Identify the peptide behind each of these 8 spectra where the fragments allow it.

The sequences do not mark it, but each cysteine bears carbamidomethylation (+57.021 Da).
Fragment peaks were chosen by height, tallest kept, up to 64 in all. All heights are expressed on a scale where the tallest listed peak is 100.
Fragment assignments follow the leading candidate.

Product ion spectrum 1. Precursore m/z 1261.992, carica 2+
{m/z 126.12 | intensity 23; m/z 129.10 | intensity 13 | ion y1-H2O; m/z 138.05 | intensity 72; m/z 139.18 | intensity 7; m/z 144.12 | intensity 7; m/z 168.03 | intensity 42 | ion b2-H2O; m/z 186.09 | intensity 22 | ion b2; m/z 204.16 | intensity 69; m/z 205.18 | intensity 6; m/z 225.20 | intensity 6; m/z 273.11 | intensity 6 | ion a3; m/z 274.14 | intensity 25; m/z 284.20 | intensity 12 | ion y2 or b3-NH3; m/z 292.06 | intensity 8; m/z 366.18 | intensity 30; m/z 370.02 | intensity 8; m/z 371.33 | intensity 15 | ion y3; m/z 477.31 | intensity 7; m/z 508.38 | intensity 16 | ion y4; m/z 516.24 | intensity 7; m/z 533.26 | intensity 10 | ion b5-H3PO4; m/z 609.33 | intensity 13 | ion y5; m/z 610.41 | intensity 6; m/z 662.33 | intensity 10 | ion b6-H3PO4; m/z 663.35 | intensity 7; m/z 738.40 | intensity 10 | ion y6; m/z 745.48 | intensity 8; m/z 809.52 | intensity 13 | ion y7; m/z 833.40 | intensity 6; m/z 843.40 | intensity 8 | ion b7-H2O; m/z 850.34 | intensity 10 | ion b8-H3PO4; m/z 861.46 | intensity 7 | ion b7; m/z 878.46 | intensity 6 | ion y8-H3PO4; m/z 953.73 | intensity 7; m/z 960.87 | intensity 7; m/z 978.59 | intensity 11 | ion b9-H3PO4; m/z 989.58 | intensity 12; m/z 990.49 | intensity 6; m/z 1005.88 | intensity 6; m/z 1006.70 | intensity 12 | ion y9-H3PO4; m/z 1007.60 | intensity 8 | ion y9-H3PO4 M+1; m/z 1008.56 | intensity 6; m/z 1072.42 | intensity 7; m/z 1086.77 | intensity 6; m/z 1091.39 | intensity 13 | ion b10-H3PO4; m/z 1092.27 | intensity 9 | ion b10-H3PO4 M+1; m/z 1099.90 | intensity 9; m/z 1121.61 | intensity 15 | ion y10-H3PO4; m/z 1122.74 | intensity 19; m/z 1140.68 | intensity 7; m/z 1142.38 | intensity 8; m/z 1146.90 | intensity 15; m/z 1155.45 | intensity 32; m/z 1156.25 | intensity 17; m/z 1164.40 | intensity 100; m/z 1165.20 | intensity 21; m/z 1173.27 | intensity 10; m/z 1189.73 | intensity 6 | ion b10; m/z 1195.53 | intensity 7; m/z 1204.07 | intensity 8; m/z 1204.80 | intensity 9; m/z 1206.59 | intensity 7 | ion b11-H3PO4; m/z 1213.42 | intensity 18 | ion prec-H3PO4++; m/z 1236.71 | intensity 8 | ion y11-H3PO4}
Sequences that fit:
- GKDS[+79.9663]YETSQLDDQS[+79.9663]AETHSHK | 75%
- GKDSYET[+79.9663]SQLDDQS[+79.9663]AETHSHK | 10%
- GKDSYETS[+79.9663]QLDDQS[+79.9663]AETHSHK | 5%
Positional isomers that this scan does not fully resolve.
Species: Homo sapiens

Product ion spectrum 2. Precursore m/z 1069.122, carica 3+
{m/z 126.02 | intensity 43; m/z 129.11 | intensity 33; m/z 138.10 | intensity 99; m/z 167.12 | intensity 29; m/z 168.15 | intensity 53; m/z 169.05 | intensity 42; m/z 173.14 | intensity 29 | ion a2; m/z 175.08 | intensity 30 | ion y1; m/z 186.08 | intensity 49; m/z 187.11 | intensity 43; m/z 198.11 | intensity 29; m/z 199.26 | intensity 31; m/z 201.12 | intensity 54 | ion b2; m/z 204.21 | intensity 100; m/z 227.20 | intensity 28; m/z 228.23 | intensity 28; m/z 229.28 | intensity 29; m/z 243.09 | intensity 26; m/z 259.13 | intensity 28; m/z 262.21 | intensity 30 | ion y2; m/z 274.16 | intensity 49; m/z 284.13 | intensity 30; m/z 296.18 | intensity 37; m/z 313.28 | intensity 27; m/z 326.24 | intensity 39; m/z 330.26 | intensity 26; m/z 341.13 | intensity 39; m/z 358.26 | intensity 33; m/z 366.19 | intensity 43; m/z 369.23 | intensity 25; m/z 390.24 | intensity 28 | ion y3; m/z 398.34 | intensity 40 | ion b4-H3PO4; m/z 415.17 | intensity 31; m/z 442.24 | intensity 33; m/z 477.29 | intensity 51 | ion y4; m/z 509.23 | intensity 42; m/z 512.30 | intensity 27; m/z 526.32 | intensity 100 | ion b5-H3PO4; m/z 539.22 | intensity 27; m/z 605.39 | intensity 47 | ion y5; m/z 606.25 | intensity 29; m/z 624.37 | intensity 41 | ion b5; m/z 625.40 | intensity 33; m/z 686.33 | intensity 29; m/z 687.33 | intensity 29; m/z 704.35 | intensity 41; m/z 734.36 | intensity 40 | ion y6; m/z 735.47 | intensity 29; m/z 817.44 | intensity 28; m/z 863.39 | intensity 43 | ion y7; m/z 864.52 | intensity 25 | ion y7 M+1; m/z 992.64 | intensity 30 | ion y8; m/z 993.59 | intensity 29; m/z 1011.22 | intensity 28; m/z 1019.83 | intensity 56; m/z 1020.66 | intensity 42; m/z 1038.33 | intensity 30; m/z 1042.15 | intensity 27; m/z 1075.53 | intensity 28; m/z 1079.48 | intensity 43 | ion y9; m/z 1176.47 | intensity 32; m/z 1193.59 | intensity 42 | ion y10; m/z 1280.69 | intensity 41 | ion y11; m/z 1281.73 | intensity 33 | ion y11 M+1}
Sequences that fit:
- SLS[+79.9663]QQPQDTFDLEEVQSNSEEEQSQSR | 90%
- S[+79.9663]LSQQPQDTFDLEEVQSNSEEEQSQSR | 5%
Positional isomers that this scan does not fully resolve.
Modifications: phosphorylation on S3; Calculated mass: 3204.3368 Da; Matched intensity: 31%; Species: Homo sapiens; Stretches of unproven order: S1-L2, S3-Q5, P6-Q16

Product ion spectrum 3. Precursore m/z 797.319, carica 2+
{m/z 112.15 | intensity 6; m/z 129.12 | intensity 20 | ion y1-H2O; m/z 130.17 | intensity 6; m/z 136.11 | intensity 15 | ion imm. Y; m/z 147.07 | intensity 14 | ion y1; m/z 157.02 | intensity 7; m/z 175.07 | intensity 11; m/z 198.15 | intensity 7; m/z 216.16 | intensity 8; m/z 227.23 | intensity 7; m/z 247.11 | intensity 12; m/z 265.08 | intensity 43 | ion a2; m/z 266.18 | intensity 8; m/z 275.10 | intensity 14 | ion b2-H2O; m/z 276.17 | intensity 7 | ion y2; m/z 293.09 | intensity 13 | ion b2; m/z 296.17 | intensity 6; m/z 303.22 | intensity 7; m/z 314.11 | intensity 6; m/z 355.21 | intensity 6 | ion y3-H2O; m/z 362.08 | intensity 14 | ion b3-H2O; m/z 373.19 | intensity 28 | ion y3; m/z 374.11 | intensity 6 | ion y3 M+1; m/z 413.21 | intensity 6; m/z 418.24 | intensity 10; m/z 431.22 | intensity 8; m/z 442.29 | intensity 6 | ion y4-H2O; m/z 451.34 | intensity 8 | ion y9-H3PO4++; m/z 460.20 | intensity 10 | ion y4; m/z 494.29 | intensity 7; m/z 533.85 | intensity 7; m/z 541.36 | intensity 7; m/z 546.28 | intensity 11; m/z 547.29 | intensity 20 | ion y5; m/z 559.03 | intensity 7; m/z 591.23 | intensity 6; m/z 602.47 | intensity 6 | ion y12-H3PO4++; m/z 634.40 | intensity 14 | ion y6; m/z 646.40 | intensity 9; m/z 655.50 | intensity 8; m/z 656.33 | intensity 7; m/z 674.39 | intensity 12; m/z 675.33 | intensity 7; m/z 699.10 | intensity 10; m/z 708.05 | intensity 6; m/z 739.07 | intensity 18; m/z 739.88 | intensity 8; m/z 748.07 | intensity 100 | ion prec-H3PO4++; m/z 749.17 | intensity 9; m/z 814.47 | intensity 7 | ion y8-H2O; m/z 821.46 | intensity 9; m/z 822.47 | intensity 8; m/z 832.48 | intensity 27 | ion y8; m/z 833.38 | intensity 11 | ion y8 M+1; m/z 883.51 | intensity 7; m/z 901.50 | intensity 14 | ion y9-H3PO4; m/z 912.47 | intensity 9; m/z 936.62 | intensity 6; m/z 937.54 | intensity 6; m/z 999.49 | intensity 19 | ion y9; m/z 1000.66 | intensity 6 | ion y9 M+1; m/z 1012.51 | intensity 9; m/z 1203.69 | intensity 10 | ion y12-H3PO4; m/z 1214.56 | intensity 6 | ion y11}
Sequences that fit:
- EYSSQS[+79.9663]PTSSSPEK | 95%
Modifications: phosphorylation on S6; Calculated mass: 1592.6243 Da; Matched intensity: 59%; Species: Homo sapiens; Stretches of unproven order: E1-Y2, S4-Q5, P7-T8

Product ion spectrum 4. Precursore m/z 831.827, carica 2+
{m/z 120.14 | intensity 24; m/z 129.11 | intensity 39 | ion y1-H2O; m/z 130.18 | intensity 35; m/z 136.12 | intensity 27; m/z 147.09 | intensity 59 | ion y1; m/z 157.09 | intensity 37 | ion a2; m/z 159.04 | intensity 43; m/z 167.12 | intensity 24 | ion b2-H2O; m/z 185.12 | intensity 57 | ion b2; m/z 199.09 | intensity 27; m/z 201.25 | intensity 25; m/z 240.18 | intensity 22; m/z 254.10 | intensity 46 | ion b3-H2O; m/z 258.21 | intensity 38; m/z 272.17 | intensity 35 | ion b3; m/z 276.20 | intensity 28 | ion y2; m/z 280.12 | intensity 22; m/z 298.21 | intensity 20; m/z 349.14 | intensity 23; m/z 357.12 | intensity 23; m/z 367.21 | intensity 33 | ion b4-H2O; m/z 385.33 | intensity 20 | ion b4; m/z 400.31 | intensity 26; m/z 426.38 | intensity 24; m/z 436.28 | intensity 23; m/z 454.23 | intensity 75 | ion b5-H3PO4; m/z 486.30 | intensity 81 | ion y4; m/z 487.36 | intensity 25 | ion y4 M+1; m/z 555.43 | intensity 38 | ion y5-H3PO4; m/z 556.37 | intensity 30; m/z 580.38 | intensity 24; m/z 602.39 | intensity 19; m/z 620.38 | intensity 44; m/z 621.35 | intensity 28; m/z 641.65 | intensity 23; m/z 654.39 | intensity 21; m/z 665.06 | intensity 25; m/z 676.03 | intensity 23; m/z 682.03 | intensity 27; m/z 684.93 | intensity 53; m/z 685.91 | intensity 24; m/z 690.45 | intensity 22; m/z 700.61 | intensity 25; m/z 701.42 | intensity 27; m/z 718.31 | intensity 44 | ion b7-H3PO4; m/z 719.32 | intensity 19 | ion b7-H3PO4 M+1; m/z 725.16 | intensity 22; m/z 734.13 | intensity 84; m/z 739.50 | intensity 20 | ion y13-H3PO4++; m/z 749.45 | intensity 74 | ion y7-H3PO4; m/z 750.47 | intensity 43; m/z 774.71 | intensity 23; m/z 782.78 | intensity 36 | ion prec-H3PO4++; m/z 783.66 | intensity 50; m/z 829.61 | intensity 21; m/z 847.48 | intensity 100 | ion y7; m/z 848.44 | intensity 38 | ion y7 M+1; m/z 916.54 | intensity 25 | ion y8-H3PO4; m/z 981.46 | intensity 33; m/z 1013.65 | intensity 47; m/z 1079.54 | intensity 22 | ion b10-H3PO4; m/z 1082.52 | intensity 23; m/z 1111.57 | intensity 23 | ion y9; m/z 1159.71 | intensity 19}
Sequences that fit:
- SPSLS[+79.9663]PS[+79.9663]PPS[+79.9663]PLEK | 95%
Modifications: phosphorylation on S5, phosphorylation on S7 and phosphorylation on S10; Calculated mass: 1661.6392 Da; Matched intensity: 46%; Species: Homo sapiens; Stretches of unproven order: S1-P2, P6-S7, P8-S10, P11-L12

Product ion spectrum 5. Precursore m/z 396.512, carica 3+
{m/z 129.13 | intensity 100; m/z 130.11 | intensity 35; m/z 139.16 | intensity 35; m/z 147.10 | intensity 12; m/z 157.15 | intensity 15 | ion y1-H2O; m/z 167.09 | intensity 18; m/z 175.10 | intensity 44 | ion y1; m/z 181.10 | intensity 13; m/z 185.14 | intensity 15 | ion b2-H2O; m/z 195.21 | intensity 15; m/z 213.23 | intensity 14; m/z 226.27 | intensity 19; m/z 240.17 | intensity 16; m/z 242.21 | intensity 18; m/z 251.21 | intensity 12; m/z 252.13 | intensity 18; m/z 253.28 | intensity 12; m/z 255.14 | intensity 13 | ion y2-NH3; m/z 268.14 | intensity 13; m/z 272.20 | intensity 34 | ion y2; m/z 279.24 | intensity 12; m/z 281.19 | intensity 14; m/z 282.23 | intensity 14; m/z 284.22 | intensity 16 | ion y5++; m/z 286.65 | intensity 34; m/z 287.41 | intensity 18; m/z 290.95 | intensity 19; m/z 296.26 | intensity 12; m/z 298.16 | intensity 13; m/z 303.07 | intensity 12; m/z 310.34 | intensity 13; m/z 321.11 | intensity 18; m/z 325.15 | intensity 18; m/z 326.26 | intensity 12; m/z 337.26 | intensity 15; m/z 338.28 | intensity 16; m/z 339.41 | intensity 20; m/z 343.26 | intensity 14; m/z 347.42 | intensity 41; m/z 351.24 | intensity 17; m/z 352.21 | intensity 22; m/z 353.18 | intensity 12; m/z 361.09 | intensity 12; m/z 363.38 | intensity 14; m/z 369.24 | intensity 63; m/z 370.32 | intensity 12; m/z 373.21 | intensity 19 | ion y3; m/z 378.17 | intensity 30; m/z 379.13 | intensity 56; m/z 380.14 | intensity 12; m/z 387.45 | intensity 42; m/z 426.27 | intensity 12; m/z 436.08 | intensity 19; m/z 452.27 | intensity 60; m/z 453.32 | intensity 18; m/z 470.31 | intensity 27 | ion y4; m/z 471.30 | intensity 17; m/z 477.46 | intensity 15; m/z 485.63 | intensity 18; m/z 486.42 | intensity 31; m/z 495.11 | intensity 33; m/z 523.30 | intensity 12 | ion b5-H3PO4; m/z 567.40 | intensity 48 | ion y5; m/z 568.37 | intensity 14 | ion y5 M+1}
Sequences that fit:
- TTNHS[+79.9663]PPTPR | 80%
- TT[+79.9663]NHSPPTPR | 10%
- T[+79.9663]TNHSPPTPR | 10%
Positional isomers that this scan does not fully resolve.
Species: Homo sapiens

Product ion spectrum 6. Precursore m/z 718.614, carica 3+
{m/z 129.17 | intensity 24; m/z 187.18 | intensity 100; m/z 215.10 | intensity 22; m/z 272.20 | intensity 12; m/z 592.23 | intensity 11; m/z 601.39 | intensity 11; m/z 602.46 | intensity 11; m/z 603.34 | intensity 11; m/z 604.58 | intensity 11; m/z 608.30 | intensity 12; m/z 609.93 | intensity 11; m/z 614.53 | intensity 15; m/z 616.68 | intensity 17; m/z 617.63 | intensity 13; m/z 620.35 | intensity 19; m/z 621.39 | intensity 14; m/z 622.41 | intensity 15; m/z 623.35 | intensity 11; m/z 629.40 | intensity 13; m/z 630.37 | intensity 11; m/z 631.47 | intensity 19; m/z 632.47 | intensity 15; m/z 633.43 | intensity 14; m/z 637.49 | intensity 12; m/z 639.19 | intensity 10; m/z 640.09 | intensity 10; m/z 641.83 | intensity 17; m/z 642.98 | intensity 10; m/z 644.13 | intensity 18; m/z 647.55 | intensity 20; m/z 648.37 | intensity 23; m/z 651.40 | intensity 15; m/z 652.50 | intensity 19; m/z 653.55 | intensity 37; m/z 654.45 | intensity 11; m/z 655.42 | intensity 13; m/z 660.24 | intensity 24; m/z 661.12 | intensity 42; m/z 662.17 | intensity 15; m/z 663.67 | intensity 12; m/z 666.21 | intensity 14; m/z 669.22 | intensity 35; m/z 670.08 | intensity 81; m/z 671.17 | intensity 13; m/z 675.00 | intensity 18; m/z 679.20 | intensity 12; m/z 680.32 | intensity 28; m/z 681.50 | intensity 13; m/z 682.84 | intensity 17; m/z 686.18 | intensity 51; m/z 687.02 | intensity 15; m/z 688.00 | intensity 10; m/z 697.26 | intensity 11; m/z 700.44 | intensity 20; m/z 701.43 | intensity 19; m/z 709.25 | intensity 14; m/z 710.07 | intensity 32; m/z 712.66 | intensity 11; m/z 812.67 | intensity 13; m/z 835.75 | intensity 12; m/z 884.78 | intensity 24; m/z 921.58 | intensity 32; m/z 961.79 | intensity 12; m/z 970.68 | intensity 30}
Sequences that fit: none found

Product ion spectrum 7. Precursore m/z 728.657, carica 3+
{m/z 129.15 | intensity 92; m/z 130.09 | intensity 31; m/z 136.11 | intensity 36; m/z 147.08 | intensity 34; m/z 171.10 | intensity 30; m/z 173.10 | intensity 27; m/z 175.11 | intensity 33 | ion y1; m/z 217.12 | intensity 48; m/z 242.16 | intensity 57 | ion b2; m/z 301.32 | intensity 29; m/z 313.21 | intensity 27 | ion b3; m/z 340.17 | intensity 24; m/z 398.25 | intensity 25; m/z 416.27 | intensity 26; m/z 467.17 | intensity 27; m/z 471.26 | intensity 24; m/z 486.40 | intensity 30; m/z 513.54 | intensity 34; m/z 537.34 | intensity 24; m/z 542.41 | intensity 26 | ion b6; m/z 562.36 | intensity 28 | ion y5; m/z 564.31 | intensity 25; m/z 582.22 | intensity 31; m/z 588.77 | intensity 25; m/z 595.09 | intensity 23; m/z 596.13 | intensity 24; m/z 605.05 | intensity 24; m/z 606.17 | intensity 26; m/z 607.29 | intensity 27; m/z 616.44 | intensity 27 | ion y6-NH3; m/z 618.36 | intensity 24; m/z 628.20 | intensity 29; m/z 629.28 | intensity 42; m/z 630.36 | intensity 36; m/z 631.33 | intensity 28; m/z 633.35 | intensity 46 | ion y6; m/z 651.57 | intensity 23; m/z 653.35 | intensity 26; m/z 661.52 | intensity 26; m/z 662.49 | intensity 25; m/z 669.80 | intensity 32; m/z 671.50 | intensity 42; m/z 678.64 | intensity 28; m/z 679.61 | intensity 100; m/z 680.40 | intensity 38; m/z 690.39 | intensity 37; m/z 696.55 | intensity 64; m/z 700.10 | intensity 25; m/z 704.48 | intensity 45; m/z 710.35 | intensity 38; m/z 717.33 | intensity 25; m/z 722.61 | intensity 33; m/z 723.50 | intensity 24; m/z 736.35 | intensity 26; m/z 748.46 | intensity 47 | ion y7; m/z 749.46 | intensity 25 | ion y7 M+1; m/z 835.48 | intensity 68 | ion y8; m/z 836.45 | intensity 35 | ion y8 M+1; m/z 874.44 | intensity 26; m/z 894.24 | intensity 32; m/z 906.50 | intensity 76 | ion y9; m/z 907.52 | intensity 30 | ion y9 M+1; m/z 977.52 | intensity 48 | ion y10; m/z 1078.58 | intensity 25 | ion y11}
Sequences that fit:
- IQAAAST[+79.9663]PTNATAASDANTGDR | 55%
- IQAAASTPT[+79.9663]NATAASDANTGDR | 20%
- IQAAAS[+79.9663]TPTNATAASDANTGDR | 15%
- IQAAASTPTNAT[+79.9663]AASDANTGDR | 5%
Positional isomers that this scan does not fully resolve.
Species: Homo sapiens

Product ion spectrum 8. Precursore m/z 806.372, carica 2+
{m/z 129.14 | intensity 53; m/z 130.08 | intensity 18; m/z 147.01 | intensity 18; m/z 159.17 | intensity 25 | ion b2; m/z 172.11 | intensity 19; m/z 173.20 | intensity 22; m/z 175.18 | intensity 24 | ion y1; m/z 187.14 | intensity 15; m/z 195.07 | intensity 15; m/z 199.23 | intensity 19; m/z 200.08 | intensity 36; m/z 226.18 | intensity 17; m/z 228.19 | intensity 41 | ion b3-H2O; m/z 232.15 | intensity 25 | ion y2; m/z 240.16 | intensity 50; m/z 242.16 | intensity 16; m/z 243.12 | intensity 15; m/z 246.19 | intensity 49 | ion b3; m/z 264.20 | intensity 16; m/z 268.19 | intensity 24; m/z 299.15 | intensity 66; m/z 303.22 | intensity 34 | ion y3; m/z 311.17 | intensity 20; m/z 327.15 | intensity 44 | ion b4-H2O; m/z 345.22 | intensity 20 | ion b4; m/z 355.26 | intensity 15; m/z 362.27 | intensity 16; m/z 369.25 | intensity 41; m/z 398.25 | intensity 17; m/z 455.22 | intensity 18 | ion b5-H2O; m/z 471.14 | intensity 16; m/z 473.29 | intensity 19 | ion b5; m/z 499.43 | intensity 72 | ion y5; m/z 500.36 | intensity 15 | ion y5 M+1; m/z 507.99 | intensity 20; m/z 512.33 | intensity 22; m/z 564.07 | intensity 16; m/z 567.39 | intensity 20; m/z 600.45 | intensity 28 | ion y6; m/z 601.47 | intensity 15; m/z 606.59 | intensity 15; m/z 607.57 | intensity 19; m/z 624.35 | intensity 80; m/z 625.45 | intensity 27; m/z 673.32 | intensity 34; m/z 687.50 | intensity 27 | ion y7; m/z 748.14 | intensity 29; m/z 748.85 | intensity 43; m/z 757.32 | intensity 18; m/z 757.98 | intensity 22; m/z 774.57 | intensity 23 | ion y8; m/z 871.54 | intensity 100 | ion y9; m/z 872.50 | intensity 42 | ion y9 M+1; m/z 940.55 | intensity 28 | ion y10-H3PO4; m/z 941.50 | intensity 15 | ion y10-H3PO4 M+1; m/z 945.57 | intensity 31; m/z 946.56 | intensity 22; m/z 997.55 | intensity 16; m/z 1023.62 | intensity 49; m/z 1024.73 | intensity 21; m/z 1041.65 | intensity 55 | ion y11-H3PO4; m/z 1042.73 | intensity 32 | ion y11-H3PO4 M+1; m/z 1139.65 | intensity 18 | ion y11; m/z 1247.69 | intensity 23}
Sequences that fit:
- TGSVQTS[+79.9663]PSSTPVAGR | 98%
Modifications: phosphorylation on S7; Calculated mass: 1610.7301 Da; Matched intensity: 41%; Species: Homo sapiens; Stretches of unproven order: T1-G2, T6-S7, P12-V13

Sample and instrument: The sample comes from Homo sapiens. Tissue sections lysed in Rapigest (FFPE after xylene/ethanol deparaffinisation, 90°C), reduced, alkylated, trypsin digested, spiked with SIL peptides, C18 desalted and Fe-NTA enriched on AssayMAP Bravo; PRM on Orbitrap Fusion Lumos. Analysis was carried out on Orbitrap Fusion Lumos. The fragment scans are low resolution (about ±0.5 m/z).